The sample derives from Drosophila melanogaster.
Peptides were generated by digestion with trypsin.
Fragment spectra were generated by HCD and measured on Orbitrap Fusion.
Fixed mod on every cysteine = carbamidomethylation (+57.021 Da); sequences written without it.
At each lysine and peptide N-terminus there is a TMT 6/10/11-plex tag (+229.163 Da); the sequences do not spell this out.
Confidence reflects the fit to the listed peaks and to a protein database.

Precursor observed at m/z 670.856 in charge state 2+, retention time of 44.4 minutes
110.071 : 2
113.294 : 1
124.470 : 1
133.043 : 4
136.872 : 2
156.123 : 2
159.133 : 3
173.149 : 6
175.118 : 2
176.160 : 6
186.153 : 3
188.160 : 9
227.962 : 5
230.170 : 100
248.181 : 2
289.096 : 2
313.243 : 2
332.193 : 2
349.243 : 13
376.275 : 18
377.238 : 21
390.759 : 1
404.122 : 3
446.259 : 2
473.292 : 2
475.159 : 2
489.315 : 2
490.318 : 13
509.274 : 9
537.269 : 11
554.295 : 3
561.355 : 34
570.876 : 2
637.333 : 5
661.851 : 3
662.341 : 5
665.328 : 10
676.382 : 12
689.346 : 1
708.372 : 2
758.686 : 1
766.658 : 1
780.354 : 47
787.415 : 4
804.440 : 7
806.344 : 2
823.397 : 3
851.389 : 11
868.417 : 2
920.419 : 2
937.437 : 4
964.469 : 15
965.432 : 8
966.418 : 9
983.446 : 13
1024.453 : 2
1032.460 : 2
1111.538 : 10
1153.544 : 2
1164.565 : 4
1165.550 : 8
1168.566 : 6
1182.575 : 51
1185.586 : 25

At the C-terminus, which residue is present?
Lysine, symbol K.

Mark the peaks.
[(376.275, "y1 +K"), (490.318, "y2 +N"), (561.355, "y3 +A"), (676.382, "y4 +D"), (804.440, "y5 +Q"), (964.469, "y6 +C"), (377.238, "b1 +F"), (537.269, "b2 +C"), (665.328, "b3 +Q"), (780.354, "b4 +D"), (851.389, "b5 +A"), (965.432, "b6 +N"), (473.292, "y2-NH3"), (787.415, "y5-NH3"), (349.243, "a1"), (509.274, "a2"), (637.333, "a3"), (823.397, "a5"), (937.437, "a6"), (661.851, "precursor-H2O++"), (662.341, "precursor-NH3++"), (289.096, "internal-CQ"), (404.122, "internal-CQD"), (475.159, "internal-CQDA"), (133.043, "C(cam) immonium"), (230.170, "intact tag")]

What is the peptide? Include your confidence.
FCQDANK (almost certain)

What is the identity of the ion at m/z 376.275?
m/z 376.275 corresponds to y1, i.e. the last residue (K), charge 1+.

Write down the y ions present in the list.
y1, y2, y3, y4, y5 and y6.

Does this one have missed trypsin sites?
Zero.